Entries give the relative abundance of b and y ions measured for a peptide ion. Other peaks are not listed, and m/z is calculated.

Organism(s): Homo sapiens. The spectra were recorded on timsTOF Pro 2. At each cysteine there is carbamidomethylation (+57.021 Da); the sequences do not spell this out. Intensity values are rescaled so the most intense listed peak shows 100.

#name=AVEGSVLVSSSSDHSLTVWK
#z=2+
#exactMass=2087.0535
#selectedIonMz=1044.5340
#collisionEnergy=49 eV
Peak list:
• 333.192=12 "y(2)"
• 432.261=43 "y(3)"
• 444.209=48 "b(5)"
• 533.308=26 "y(4)"
• 543.277=55 "b(6)"
• 646.392=11 "y(5)"
• 656.361=100 "b(7)"
• 755.430=47 "b(8)"
• 870.483=49 "y(7)"
• 1072.542=23 "y(9)"
• 1159.574=24 "y(10)"
• 1218.585=12 "b(13)"
• 1246.606=24 "y(11)"
• 1333.638=87 "y(12)"
• 1432.707=13 "y(13)"
• 1545.791=42 "y(14)"
//

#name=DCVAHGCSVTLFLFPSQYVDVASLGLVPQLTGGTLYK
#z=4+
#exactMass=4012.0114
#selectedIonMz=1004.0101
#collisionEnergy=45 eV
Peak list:
• 524.308=15 "y(4)"
• 539.301=64 "y(10)^2"
• 544.218=15 "b(10)^2"
• 588.835=39 "y(11)^2"
• 600.760=74 "b(11)^2"
• 673.888=14 "y(13)^2"
• 674.295=100 "b(12)^2"
• 730.837=14 "b(13)^2"
• 739.398=32 "y(7)"
• 804.371=29 "b(14)^2"
• 986.382=31 "b(9)"
• 1077.594=94 "y(10)"
• 1176.662=71 "y(11)"
• 1234.075=39 "b(22)^2"
• 1277.184=58 "y(24)^2"
• 1277.591=86 "b(23)^2"
• 1346.768=15 "y(13)"
• 1347.582=14 "b(12)"
• 1607.734=58 "b(14)"
//

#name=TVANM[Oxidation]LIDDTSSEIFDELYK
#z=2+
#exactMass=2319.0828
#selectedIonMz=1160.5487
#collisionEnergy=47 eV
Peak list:
• 386.203=100 "b(4)"
• 423.260=15 "y(3)"
• 533.239=38 "b(5)"
• 552.303=62 "y(4)"
• 646.323=38 "b(6)"
• 667.330=14 "y(5)"
• 759.407=95 "b(7)"
• 814.398=53 "y(6)"
• 874.434=16 "b(8)"
• 1090.509=18 "b(10)"
• 1143.557=58 "y(9)"
• 1230.589=18 "y(10)"
• 1331.637=73 "y(11)"
• 1446.663=31 "y(12)"
• 1561.690=49 "y(13)"
• 1674.775=14 "y(14)"
//

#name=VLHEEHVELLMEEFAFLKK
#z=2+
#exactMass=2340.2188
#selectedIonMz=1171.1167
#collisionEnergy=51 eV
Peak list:
• 350.219=27 "b(3)"
• 535.360=44 "y(4)"
• 608.304=44 "b(5)"
• 753.466=90 "y(6)"
• 1011.551=19 "y(8)"
• 1142.591=100 "y(9)"
• 1330.682=77 "b(11)"
//

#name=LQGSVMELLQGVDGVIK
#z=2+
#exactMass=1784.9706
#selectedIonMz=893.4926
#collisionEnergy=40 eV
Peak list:
• 416.287=37 "y(4)"
• 485.272=66 "b(5)"
• 630.382=91 "y(6)"
• 687.404=100 "y(7)"
• 815.462=12 "y(8)"
• 928.546=51 "y(9)"
• 1041.630=11 "y(10)"
• 1544.835=13 "y(15)"
//

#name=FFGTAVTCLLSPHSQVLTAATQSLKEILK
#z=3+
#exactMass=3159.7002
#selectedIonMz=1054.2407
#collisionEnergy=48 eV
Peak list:
• 623.319=26 "b(6)"
• 743.503=9 "y(6)"
• 934.036=56 "y(17)^2"
• 982.562=42 "y(18)^2"
• 1026.078=56 "y(19)^2"
• 1051.541=45 "b(20)^2"
• 1059.641=10 "y(9)"
• 1219.178=100 "y(22)^2"
• 1269.702=48 "y(23)^2"
• 1319.236=39 "y(24)^2"
//

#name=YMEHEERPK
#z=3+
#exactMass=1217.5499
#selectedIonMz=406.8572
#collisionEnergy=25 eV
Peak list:
• 295.111=20 "b(2)"
• 398.209=100 "y(6)^2"
• 400.267=23 "y(3)"
• 528.251=55 "y(8)^2"
• 529.309=42 "y(4)"
• 658.352=21 "y(5)"
• 795.411=9 "y(6)"
//

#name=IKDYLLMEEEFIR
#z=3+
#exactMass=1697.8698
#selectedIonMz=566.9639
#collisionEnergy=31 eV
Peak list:
• 288.203=33 "y(2)"
• 357.213=33 "b(3)"
• 435.271=100 "y(3)"
• 520.277=50 "b(4)"
• 564.314=70 "y(4)"
• 633.361=44 "b(5)"
• 693.357=92 "y(5)"
• 706.344=8 "b(11)^2"
• 729.353=7 "y(11)^2"
• 746.445=46 "b(6)"
• 822.399=86 "y(6)"
• 877.485=16 "b(7)"
• 953.440=56 "y(7)"
• 1066.524=7 "y(8)"
• 1135.570=7 "b(9)"
• 1342.671=23 "y(10)"
//

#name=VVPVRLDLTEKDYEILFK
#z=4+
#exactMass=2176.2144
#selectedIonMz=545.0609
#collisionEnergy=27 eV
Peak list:
• 407.265=14 "y(3)"
• 520.349=75 "y(4)"
• 592.814=100 "y(9)^2"
• 812.455=47 "y(6)"
• 927.482=31 "y(7)"
• 941.520=78 "y(15)^2"
• 1055.577=14 "y(8)"
• 1184.620=90 "y(9)"
• 1285.667=94 "y(10)"
//

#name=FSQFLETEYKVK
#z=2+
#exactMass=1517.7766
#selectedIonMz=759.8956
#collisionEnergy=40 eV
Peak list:
• 246.181=23 "y(2)"
• 363.166=24 "b(3)"
• 374.276=26 "y(3)"
• 510.235=48 "b(4)"
• 537.340=56 "y(4)"
• 623.319=11 "b(5)"
• 666.382=47 "y(5)"
• 752.361=11 "b(6)"
• 767.430=27 "y(6)"
• 853.409=22 "b(7)"
• 896.472=76 "y(7)"
• 1009.556=41 "y(8)"
• 1145.515=51 "b(9)"
• 1156.625=100 "y(9)"
• 1284.683=13 "y(10)"
• 1371.715=22 "y(11)"
• 1372.678=11 "b(11)"
//

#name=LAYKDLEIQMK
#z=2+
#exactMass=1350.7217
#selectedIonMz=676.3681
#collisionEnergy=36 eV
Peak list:
• 278.153=9 "y(2)"
• 348.192=25 "b(3)"
• 406.212=41 "y(3)"
• 519.296=32 "y(4)"
• 591.314=100 "b(5)"
• 648.339=20 "y(5)"
• 704.398=73 "b(6)"
• 761.423=30 "y(6)"
• 833.440=49 "b(7)"
• 876.450=23 "y(7)"
• 946.524=30 "b(8)"
• 1004.544=48 "y(8)"
• 1074.583=25 "b(9)"
• 1167.608=35 "y(9)"
• 1238.645=12 "y(10)"
//